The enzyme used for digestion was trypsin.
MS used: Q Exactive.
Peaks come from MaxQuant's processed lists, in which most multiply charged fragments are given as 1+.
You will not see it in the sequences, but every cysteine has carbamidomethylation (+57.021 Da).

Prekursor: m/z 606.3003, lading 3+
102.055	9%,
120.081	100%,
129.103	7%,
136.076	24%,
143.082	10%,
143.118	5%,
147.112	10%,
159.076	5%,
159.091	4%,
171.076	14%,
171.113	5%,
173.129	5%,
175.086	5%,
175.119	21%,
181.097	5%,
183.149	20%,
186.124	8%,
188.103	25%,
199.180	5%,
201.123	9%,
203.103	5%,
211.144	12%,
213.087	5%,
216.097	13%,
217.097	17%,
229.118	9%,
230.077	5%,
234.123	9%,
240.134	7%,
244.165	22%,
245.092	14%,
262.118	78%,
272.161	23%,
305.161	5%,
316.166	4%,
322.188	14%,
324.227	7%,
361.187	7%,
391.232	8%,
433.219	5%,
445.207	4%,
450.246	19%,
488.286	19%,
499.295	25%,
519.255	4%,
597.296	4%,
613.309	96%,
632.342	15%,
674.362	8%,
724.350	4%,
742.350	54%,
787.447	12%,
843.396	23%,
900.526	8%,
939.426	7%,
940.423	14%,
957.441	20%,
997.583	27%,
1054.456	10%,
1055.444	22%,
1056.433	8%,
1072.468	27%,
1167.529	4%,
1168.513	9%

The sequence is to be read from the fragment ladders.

From precursor m/z 606.3003 and charge 3+, the neutral mass comes to 1815.879 Da.

y ions, from the C-terminus, starting at water plus a proton (19.018):
y1 175.119: +156.101 = R
y2 322.188: +147.069 = F
y3 450.246: +128.058 = Q
y4 613.309: +163.063 = Y
y5 742.350: +129.041 = E
y6 843.396: +101.046 = T
y7 957.441: +114.045 = N
y8 1072.468: +115.027 = D
Step from the final y ion to the whole peptide (MH+): 744.42 = a gap of unknown composition

We read the b series from the N-terminus, starting from a proton (1.007):
b2 262.118: +261.111 = perhaps F + N (order unknown)
b3 361.187: +99.069 = V
b5 519.255: +158.068 = perhaps A + S, or G + T (order unknown)
b6 632.342: +113.087 = L/I

Joining the ladders at b 632.342 and y 1072.468: 113.08 = L/I

That gives <261.111>V<158.068>LLDNTEYQFR; these steps do not settle the rest. Mass does not tell L from I, so L stands for either.

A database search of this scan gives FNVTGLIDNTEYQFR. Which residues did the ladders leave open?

The gap of 261.111 is FN, calculated 261.111.
The gap of 158.068 is TG, calculated 158.069.
Calculated mass 1815.879 Da; observed 1815.879 Da.

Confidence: 99%
Annotation:
y1 175.119
y2 322.188
y3 450.246
y4 613.309
y5 742.350
y6 843.396
y7 957.441
y8 1072.468
b2 262.118
b3 361.187
b5 519.255
b6 632.342
y2-NH3 305.161
y3-NH3 433.219
y7-H2O 939.426
y7-NH3 940.423
y8-H2O 1054.456
y8-NH3 1055.444
b2-NH3 245.092
b4-NH3 445.207
a2 234.123
internal GL-CO 143.118
internal TG 159.076
internal GL 171.113
internal VT-CO 173.129
internal NT-CO 188.103
internal VT 201.123
internal NT 216.097
internal ID 229.118
internal DN 230.077
internal TGL 272.161
imm(E) 102.055
imm(F) 120.081
imm(Y) 136.076